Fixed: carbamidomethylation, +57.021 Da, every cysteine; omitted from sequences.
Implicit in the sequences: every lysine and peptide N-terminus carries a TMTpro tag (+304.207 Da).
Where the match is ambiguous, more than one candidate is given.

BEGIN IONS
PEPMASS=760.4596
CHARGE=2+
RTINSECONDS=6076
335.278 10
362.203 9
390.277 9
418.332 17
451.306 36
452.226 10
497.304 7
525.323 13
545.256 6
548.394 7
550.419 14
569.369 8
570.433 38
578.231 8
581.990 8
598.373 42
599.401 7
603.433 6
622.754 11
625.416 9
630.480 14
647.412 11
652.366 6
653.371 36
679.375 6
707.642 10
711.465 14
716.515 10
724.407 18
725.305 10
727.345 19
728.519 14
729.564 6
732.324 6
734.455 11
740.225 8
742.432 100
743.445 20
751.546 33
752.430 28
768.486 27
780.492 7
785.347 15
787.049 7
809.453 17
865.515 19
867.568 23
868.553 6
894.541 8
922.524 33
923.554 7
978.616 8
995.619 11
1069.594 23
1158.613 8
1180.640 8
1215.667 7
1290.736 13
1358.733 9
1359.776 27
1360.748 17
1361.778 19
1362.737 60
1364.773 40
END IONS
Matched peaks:
- 451.31: y(1)
- 598.37: y(2)
- 711.47: y(3)
- 768.49: y(4)
- 867.57: y(5)
- 995.62: y(6)
- 653.37: b(3)
- 752.43: b(4)
- 809.45: b(5)
- 922.52: b(6)
- 1069.59: b(7)
- 978.62: y(6)-NH3
- 497.30: a(2)
- 894.54: a(6)
Putative peptide: GYQVGLFK [near certain]
PTMs: only the fixed ones; Molecular formula: C60[13C]14H116N12[15N]4O17; Explained intensity: 29%; Cleavages seen: 6 of 7; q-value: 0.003; Organism: Homo sapiens; Cleavage: one end was not made by the enzyme

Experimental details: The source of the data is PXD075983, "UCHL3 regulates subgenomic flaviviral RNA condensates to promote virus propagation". Species sampled: Homo sapiens. Biotin-labelled proteins captured on streptavidin magnetic beads, eluted by boiling, digested, TMT labelled, peptides fractionated; LC-MS/MS on Q Exactive Orbitrap. The protease here was trypsin. Instrument = Q Exactive HF; fragmentation = CID.